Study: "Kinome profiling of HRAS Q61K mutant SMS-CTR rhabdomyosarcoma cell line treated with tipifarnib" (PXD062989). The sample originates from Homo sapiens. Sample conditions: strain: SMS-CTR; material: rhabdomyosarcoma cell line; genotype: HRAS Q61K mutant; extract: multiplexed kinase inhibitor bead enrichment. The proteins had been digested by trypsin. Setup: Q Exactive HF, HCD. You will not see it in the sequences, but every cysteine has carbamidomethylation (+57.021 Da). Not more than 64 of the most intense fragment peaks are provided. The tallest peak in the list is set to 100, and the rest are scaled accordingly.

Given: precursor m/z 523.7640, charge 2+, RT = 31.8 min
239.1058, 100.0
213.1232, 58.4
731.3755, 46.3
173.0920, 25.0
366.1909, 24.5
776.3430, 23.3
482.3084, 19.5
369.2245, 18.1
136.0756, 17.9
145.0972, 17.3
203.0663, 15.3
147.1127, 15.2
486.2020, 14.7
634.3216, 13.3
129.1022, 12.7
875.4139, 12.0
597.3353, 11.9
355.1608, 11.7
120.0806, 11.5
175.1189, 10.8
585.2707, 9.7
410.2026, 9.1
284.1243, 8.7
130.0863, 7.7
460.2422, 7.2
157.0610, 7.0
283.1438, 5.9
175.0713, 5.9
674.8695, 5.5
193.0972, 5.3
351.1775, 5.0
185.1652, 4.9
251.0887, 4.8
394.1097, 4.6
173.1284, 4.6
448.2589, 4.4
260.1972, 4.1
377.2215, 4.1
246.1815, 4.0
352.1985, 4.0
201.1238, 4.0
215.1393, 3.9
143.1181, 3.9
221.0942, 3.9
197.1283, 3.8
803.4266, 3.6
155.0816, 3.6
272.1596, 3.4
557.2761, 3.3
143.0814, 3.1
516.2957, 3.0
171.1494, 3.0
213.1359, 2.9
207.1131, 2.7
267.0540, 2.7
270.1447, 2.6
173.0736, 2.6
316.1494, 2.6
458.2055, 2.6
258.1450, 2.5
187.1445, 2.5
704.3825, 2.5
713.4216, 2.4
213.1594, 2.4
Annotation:
147.1127: y1+ +K
246.1815: y2+ +V
377.2215: y3+ +M
448.2589: y4+ +A
634.3216: y6+ +GE
731.3755: y7+ +P
366.1909: y7++
203.0663: b2+ +SD
316.1494: b3+ +I
129.1022: y1-H2O+
130.0863: y1-NH3+
175.0713: a2+
284.1243: int(PGE)
355.1608: int(PGEA)
486.2020: int(PGEAM)
585.2707: int(PGEAMV)
Possible identities:
#1 SDIPGEAMVK	0.99
Calculated monoisotopic mass: 1045.5114 Da | Precursor error: +2.0 ppm | Cleavages seen: 7 of 9 | Protein: Casein kinase II subunit beta (CSNK2B, P67870) | Location: 125-134 | Measured neutral mass: 1045.513 Da | Order not shown by the fragments: S1-D2, G5-E6